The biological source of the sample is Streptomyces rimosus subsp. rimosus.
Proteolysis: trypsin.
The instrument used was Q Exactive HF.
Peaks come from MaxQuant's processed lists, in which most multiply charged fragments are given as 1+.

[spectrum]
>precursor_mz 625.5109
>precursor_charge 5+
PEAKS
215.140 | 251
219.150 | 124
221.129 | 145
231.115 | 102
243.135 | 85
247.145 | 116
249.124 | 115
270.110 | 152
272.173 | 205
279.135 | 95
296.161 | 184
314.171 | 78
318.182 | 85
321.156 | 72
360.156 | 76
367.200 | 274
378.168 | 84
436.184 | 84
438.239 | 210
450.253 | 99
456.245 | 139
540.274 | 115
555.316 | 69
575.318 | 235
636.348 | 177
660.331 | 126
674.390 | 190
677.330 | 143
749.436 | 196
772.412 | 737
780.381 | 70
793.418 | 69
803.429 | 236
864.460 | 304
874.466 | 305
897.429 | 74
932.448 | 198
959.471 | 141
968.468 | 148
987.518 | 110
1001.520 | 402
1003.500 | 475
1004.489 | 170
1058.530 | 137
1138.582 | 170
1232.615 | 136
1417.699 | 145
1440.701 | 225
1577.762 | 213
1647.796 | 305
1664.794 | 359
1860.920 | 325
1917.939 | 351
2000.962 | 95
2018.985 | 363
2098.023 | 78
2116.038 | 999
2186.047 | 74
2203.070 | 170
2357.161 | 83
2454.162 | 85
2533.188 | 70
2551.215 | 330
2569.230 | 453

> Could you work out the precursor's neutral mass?
It comes to 3122.518 Da, via (m/z − 1.00728) × 5.

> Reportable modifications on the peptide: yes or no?
Negative.

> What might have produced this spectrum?
1. ELAAAVPDGPSPTGPVSHSSQHHDLSVFAGR, very strong, 99%

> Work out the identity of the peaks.
ion	m/z
y6+	636.348
y7+	749.436
y8+	864.460
y9+	1001.520
y10+	1138.582
y13+	1440.701
y14+	1577.762
y15+	1664.794
y17+	1860.920
y18+	1917.939
y18++	959.471
y19+	2018.985
y20+	2116.038
y20++	1058.530
y21+	2203.070
y23+	2357.161
y25+	2569.230
b2+	243.135
b3+	314.171
b5+	456.245
b6+	555.316
y14-H2O++	780.381
y19-H2O+	2000.962
y20-H2O+	2098.023
y21-NH3+	2186.047
y24-H2O+	2454.162
y25-H2O+	2551.215
b3-H2O+	296.161
b4-H2O+	367.200
b5-H2O+	438.239
a2+	215.140
internal-VF-CO	219.150
internal-VF	247.145
internal-PDG	270.110
internal-VFA	318.182

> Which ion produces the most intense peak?
You are looking at y20+ at m/z 2116.038, which corresponds to the last 20 residues (PTGPVSHSSQHHDLSVFAGR), charge 1+.

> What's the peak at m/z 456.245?
Ion b5+ is the peak at m/z 456.245: the first 5 residues (ELAAA), charge 1+.

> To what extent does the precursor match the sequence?
The mass error is +0.4 ppm, as the calculated m/z is 625.5107.

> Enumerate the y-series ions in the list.
y6, y7, y8, y9, y10, y13, y14, y15, y17, y18, y19, y20, y21, y23 and y25.